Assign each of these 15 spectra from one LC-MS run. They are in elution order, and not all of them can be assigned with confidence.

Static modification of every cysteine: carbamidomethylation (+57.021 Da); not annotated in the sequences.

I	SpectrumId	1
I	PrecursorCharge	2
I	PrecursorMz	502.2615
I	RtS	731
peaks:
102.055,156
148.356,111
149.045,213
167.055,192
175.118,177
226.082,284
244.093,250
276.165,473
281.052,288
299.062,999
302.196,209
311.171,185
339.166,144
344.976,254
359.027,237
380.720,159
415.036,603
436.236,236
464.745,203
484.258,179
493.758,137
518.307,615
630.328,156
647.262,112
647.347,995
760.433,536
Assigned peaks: 175.118 (y1); 276.165 (y2); 518.307 (y3); 647.347 (y4); 760.433 (y5); 380.720 (y5++); 244.093 (b2); 226.082 (b2-H2O); 339.166 (b3-H2O); 102.055 (a1)
Matches:
- ENLEK[GG]TR (99%)

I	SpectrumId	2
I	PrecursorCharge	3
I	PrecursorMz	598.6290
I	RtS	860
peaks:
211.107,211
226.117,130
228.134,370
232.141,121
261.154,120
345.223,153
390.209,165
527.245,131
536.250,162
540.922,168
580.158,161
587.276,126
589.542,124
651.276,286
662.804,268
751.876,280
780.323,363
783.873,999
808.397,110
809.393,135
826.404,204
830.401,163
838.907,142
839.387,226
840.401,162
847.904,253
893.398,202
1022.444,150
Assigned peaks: 536.250 (y4); 651.276 (y5); 780.323 (y6); 893.398 (y7); 1022.444 (y8); 662.804 (y11++); 783.873 (y12++); 847.904 (y13++); 228.134 (b2); 587.276 (y5-CH4SO); 751.876 (y12-CH4SO++); 838.907 (y13-H2O++); 839.387 (y13-NH3++); 211.107 (b2-NH3)
Matches:
- VQK[GG]SSKELEDM[Oxidation]NQK (90%)
- VQKSSK[GG]ELEDM[Oxidation]NQK (5%)

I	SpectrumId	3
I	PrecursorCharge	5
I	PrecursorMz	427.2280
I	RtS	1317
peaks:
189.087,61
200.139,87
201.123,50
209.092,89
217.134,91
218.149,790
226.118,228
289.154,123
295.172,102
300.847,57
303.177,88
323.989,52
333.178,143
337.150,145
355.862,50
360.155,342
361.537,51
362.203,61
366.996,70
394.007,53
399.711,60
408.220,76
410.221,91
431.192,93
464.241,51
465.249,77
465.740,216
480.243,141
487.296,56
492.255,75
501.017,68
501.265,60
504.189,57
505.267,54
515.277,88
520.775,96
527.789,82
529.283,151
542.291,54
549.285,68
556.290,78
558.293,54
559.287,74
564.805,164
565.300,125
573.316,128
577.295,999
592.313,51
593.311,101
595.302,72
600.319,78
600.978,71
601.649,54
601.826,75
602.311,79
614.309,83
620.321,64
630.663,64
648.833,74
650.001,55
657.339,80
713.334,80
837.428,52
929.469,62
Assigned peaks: 218.149 (y2); 333.178 (y3); 480.243 (y4); 577.295 (y5); 289.154 (y5++); 410.221 (y6++); 602.311 (b5); 600.319 (b10++); 657.339 (b11++); 200.139 (y2-H2O); 201.123 (y2-NH3); 559.287 (y5-H2O); 492.255 (b8-NH3++); 648.833 (b11-NH3++); 360.155 (int PFD); 431.192 (int PFDA)
Matches:
- KSEKERIEAQNK[GG]PFDAK (45%)
- K[GG]SEKERIEAQNKPFDAK (35%)
- KSEK[GG]ERIEAQNKPFDAK (5%)

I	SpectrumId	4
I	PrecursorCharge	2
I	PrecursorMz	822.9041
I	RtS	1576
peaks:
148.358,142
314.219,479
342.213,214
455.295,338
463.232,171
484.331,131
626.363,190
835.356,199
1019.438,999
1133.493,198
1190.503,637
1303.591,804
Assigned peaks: 463.232 (y4); 835.356 (y7); 1019.438 (y9); 1133.493 (y10); 1190.503 (y11); 1303.591 (y12); 342.213 (b2); 455.295 (b3); 626.363 (b5); 314.219 (a2)
Matches:
- K[GG]VLGNPSNEEMNAK (90%)

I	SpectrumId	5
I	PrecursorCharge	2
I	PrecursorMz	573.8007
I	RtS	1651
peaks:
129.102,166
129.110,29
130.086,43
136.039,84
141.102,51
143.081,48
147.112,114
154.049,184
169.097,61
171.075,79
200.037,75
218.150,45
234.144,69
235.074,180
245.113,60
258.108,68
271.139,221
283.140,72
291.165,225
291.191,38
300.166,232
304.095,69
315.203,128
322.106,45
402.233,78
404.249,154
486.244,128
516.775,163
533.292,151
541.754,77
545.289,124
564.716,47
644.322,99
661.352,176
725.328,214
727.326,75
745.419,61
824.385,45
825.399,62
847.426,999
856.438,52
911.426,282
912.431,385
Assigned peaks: 147.112 (y1); 234.144 (y2); 291.165 (y3); 404.249 (y4); 533.292 (y5); 661.352 (y6); 847.426 (y7); 545.289 (y8++); 300.166 (b2); 486.244 (b3); 856.438 (b6); 129.102 (y1-H2O); 130.086 (y1-NH3); 644.322 (y6-NH3); 283.140 (b2-NH3); 725.328 (b5-H2O); 258.108 (int QE)
Matches:
- GK[GG]WQELGSK (99%)
Apparently also in the isolation window: SM[Oxidation]SVYCSPAK, charge 2, m/z 573.25; its peaks: 218.150 (y2); 235.074 (b2); 315.203 (y3); 322.106 (b3); 402.233 (y4); 911.426 (y8)

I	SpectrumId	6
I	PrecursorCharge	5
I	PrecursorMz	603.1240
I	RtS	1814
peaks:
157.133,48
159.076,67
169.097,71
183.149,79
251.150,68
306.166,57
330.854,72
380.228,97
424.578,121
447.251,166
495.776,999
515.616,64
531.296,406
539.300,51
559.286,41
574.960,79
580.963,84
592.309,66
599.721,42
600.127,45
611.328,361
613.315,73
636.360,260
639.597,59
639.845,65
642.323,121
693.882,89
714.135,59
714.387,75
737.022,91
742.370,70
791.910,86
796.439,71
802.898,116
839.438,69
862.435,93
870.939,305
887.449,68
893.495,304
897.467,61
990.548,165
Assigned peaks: 611.328 (y5); 306.166 (y5++); 796.439 (y7); 893.495 (y8); 447.251 (y8++); 990.548 (y9); 495.776 (y9++); 330.854 (y9+++); 531.296 (y10++); 636.360 (y12++); 424.578 (y12+++); 693.882 (y13++); 159.076 (b2); 642.323 (b6); 870.939 (b16++); 580.963 (b16+++); 613.315 (b17+++); 862.435 (b16-NH3++); 599.721 (precursor-NH3^5); 169.097 (int AP); 380.228 (int PPGK)
Matches:
- GTGK[GG]PSRPSKPTVAM[Oxidation]DPIAPPGKPQNPR (45%)
- GTGKPSRPSK[GG]PTVAM[Oxidation]DPIAPPGKPQNPR (45%)

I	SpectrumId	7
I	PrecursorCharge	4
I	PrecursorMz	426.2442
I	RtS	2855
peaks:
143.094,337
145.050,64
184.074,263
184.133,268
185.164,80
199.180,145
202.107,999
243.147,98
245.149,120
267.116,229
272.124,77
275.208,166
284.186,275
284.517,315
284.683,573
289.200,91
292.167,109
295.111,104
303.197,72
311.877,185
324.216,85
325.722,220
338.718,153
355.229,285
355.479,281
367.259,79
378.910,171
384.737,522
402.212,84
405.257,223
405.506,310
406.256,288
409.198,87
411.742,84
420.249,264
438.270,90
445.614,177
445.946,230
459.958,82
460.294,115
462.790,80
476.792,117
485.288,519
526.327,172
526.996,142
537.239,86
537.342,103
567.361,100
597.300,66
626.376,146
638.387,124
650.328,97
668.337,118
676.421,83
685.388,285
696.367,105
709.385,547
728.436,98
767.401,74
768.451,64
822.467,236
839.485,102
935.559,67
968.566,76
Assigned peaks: 275.208 (y2); 438.270 (y3); 537.342 (y4); 709.385 (y6); 822.467 (y7); 411.742 (y7++); 935.559 (y8); 668.337 (b7); 767.401 (b8); 537.239 (b6-H2O); 650.328 (b7-H2O)
Matches:
- ATGHSTLVLIGDVYKK (90%)

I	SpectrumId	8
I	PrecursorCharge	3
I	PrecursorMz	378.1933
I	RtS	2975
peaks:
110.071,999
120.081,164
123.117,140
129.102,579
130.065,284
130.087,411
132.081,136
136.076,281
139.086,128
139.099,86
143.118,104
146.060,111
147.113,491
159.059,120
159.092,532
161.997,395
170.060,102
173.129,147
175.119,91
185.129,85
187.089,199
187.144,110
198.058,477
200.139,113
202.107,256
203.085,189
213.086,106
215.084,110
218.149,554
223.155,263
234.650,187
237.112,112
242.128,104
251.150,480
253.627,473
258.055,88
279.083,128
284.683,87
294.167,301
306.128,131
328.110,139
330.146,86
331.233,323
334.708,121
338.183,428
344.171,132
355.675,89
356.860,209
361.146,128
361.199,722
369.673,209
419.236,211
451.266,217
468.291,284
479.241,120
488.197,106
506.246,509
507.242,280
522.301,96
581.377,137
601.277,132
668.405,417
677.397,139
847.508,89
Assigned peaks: 147.113 (y1); 218.149 (y2); 331.233 (y3); 468.291 (y4); 234.650 (y4++); 581.377 (y5); 668.405 (y6); 334.708 (y6++); 279.083 (b2); 129.102 (y1-H2O); 130.087 (y1-NH3); 200.139 (y2-H2O); 451.266 (y4-NH3); 419.236 (y7-NH3++); 215.084 (b2-CH4SO); 488.197 (b4-CH4SO); 601.277 (b5-CH4SO); 356.860 (precursor-CH4SO+++); 338.183 (int SLH); 110.071 (imm H); 159.092 (imm W)
Matches:
- M[Oxidation]MWSLHIAK (65%)
- MM[Oxidation]WSLHIAK (35%)

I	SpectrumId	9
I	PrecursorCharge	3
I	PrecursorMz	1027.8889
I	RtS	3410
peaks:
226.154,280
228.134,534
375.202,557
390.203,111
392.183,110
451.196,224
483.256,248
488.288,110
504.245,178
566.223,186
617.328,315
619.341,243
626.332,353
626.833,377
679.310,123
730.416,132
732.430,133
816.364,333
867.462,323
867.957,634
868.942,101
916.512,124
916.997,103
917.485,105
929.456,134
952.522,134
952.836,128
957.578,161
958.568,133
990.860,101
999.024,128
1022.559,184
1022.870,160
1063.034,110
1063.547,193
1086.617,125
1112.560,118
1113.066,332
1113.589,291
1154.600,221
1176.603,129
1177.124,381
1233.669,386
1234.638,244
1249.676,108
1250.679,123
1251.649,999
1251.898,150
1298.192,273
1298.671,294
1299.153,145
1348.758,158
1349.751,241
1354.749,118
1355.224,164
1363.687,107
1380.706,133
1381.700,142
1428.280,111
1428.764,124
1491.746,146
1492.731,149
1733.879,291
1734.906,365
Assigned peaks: 451.196 (y4); 566.223 (y5); 679.310 (y6); 816.364 (y7); 929.456 (y8); 1154.600 (y10); 1251.649 (y11); 626.332 (y11++); 1380.706 (y12); 1733.879 (y15); 867.462 (y15++); 916.997 (y16++); 1063.034 (y18++); 1112.560 (y19++); 1176.603 (y20++); 228.134 (b2); 375.202 (b3); 488.288 (b4); 617.328 (b5); 730.416 (b6); 957.578 (b8); 1086.617 (b9); 1249.676 (b10); 1348.758 (b11); 1234.638 (y11-NH3); 1363.687 (y12-NH3); 1491.746 (y13-NH3); 1428.764 (b12-NH3); 226.154 (int PK); 390.203 (int FLE); 392.183 (int VEY); 483.256 (int PKQE); 504.245 (int NFLE); 626.833 (y11++ isotope); 867.957 (y15++ isotope); 1250.679 (b10 isotope); 1349.751 (b11 isotope); 1381.700 (y12 isotope)
Matches:
- LNFLEIKVEYVPKQEPPKIHLDCSGK (99%)

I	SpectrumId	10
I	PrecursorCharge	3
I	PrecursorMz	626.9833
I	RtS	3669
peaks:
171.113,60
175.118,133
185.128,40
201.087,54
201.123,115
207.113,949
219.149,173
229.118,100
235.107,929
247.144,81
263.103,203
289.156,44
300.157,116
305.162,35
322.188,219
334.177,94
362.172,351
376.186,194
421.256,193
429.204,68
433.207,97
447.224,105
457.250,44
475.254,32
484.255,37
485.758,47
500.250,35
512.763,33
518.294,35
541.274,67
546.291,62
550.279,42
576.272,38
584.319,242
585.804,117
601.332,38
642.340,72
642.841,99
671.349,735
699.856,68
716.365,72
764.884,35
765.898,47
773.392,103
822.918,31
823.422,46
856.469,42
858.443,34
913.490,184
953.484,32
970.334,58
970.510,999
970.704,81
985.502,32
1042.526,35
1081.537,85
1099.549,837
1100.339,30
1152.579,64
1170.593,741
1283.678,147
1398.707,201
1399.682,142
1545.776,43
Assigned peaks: 175.118 (y1); 322.188 (y2); 421.256 (y3); 584.319 (y4); 671.349 (y5); 913.490 (y6); 457.250 (y6++); 970.510 (y7); 485.758 (y7++); 1099.549 (y8); 550.279 (y8++); 1170.593 (y9); 585.804 (y9++); 1283.678 (y10); 642.340 (y10++); 1398.707 (y11); 699.856 (y11++); 1545.776 (y12); 773.392 (y12++); 822.918 (y13++); 858.443 (y14++); 235.107 (b2); 334.177 (b3); 305.162 (y2-NH3); 953.484 (y7-NH3); 1081.537 (y8-H2O); 541.274 (y8-H2O++); 1152.579 (y9-H2O); 764.884 (y12-NH3++); 207.113 (a2); 171.113 (int AV); 185.128 (int LA); 201.087 (int AE); 201.123 (int DL-CO); 219.149 (int VF-CO); 229.118 (int DL); 247.144 (int VF); 263.103 (int FD); 300.157 (int DLA); 362.172 (int VFD); 376.186 (int FDL); 433.207 (int AVFD); 447.224 (int FDLA); 475.254 (int VFDL); 500.250 (int AEGK[GG]); 642.841 (y10++ isotope); 823.422 (y13++ isotope)
Matches:
- YAVFDLAEGK[GG]SYVFR (99%)

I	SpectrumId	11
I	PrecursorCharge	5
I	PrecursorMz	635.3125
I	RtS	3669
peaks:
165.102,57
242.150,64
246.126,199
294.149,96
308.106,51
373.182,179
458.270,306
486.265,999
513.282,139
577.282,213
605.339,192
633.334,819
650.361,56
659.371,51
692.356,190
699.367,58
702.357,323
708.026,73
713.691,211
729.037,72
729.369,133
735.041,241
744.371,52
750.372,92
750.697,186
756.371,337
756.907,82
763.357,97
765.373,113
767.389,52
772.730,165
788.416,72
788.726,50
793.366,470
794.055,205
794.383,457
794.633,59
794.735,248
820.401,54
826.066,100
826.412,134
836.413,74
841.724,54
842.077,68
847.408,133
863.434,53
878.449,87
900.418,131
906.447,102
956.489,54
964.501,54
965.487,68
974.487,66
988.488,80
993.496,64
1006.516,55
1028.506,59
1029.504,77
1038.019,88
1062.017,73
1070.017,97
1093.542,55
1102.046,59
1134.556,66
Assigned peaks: 294.149 (y2); 577.282 (y4); 763.357 (y5); 900.418 (y6); 1028.506 (y7); 988.488 (y15++); 1070.017 (y16++); 713.691 (y16+++); 756.371 (y17+++); 794.055 (y18+++); 847.408 (y19+++); 373.182 (b3); 486.265 (b4); 633.334 (b5); 793.366 (b6); 906.447 (b7); 513.282 (y4-CH4SO); 836.413 (y6-CH4SO); 956.489 (y15-CH4SO++); 1038.019 (y16-CH4SO++); 458.270 (a4); 605.339 (a5); 765.373 (a6); 878.449 (a7); 242.150 (int IQ); 308.106 (int FC); 794.383 (y18+++ isotope)
Matches:
- RESIFCIQYNVRAFM[Oxidation]NVKHWPWM[Oxidation]K (99%)

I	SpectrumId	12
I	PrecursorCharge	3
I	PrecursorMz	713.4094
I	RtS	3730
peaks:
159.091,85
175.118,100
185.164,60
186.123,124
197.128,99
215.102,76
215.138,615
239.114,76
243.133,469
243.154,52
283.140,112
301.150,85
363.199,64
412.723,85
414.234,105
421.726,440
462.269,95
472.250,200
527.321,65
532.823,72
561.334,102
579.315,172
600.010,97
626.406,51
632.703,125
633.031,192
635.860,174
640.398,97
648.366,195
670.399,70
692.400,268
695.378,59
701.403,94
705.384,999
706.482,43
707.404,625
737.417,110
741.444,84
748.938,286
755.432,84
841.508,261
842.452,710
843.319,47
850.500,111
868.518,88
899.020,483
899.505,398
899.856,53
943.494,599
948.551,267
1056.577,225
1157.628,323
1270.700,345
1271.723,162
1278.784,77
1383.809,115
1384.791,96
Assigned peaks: 175.118 (y1); 363.199 (y3); 462.269 (y4); 561.334 (y5); 648.366 (y6); 705.384 (y7); 842.452 (y8); 421.726 (y8++); 943.494 (y9); 472.250 (y9++); 1056.577 (y10); 1157.628 (y11); 579.315 (y11++); 1270.700 (y12); 635.860 (y12++); 1383.809 (y13); 692.400 (y13++); 748.938 (y14++); 841.508 (y16++); 899.020 (y17++); 948.551 (y18++); 632.703 (y18+++); 670.399 (y19+++); 243.133 (b2); 755.432 (b7); 868.518 (b8); 412.723 (y8-H2O++); 737.417 (b7-H2O); 850.500 (b8-H2O); 532.823 (b10-H2O++); 1278.784 (b12-H2O); 215.138 (a2); 707.404 (precursor-H2O+++); 186.123 (int GK); 215.102 (int VD); 239.114 (int TH); 301.150 (int DGK); 414.234 (int DGKL)
Matches:
- ELVDGKLILTLTHGSVVSTR (99%)

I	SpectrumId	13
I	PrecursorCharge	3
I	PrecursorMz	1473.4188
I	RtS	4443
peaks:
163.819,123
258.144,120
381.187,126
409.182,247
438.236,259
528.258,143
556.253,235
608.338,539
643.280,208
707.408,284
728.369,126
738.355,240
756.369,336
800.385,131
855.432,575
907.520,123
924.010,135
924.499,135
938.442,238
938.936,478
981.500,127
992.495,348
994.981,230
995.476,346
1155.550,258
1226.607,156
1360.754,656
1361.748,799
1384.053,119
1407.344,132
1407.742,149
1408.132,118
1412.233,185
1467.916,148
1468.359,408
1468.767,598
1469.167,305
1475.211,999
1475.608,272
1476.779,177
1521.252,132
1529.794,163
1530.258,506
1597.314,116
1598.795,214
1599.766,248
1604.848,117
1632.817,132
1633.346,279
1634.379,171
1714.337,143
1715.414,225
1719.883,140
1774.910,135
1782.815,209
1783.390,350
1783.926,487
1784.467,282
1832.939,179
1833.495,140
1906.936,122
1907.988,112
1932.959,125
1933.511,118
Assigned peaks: 438.236 (y3); 608.338 (y5); 707.408 (y6); 907.520 (y8); 1360.754 (y12); 409.182 (b4); 556.253 (b5); 643.280 (b6); 756.369 (b7); 855.432 (b8); 992.495 (b9); 1155.550 (b10); 1226.607 (b11); 938.442 (b17++); 994.981 (b18++); 258.144 (y2-NH3); 738.355 (b7-H2O); 1521.252 (b27-NH3++); 381.187 (a4); 528.258 (a5); 728.369 (a7); 938.936 (b17++ isotope); 995.476 (b18++ isotope); 1361.748 (y12 isotope)
Matches:
- AEAHFSLVHYAGTVDYNIIGWLDKNKDPLNETVVGLYQK (90%)

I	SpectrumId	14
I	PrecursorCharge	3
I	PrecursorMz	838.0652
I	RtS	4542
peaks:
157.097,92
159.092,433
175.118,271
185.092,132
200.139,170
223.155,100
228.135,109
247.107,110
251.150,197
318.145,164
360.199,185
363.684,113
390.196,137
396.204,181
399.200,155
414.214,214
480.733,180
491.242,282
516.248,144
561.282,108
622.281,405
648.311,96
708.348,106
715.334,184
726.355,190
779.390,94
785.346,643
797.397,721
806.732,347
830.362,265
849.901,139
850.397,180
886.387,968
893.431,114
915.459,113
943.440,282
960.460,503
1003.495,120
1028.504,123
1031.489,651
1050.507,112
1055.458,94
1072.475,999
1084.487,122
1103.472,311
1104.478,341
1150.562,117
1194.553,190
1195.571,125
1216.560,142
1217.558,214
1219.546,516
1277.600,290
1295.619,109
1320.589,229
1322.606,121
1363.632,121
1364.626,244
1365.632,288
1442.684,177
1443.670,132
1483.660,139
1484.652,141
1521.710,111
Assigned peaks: 175.118 (y1); 715.334 (y6); 830.362 (y7); 943.440 (y8); 1103.472 (y9); 1216.560 (y10); 1363.632 (y11); 185.092 (b2); 1050.507 (b10); 157.097 (a2); 159.092 (imm W); 1104.478 (y9 isotope)
Matches:
- SPSWASITYGVFLCIDCSGVHR (90%)
Apparently also in the isolation window: HLYPNTAYAYTFWTYMMNAR, charge 3, m/z 838.72; its peaks: 251.150 (b2); 360.199 (y3); 414.214 (b3); 491.242 (y4); 622.281 (y5); 726.355 (b6); 785.346 (y6); 797.397 (b7); 960.460 (b8); 1072.475 (y8); 1219.546 (y9); 1320.589 (y10); 1442.684 (b12); 1483.660 (y11)

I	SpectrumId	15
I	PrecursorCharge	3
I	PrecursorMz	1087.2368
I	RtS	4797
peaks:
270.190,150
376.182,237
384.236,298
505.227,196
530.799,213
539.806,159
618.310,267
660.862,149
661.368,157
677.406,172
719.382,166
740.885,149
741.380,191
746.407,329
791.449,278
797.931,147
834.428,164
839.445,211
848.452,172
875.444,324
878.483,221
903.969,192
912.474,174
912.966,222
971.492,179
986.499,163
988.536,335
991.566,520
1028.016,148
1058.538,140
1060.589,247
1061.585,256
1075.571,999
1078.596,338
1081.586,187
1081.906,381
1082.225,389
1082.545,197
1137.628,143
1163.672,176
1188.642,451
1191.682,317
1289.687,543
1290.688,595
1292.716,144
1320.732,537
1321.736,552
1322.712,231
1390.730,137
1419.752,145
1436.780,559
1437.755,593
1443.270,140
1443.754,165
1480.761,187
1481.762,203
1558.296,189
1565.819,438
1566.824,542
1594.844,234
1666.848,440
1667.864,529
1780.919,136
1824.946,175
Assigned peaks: 376.182 (y3); 505.227 (y4); 618.310 (y5); 746.407 (y6); 875.444 (y7); 988.536 (y8); 1075.571 (y9); 1188.642 (y10); 1289.687 (y11); 1436.780 (y12); 1565.819 (y13); 1666.848 (y14); 270.190 (b2); 384.236 (b3); 677.406 (b6); 791.449 (b7); 878.483 (b8); 991.566 (b9); 1078.596 (b10); 539.806 (b10++); 1191.682 (b11); 1320.732 (b12); 660.862 (b12++); 1480.761 (b13); 740.885 (b13++); 912.474 (b16++); 971.492 (y8-NH3); 1058.538 (y9-NH3); 1419.752 (y12-NH3); 1082.545 (y18-H2O++); 1060.589 (b10-H2O); 1061.585 (b10-NH3); 530.799 (b10-H2O++); 839.445 (b15-NH3++); 903.969 (b16-NH3++); 1028.016 (b18-NH3++); 661.368 (b12++ isotope); 1290.688 (y11 isotope); 1321.736 (b12 isotope); 1481.762 (b13 isotope); 1566.824 (y13 isotope); 1667.864 (y14 isotope)
Matches:
- LRNPPVNSLSLECLTEFTISLEKLENDK (99%)

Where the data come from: This sample is of Mus musculus origin. Recorded for this sample: material: tibialis anterior muscle (pooled); extract: diGly (K-ε-GG) ubiquitin remnant peptide enrichment. Protease used: trypsin. The instrument in this experiment was Orbitrap Fusion Lumos; ions were fragmented by HCD.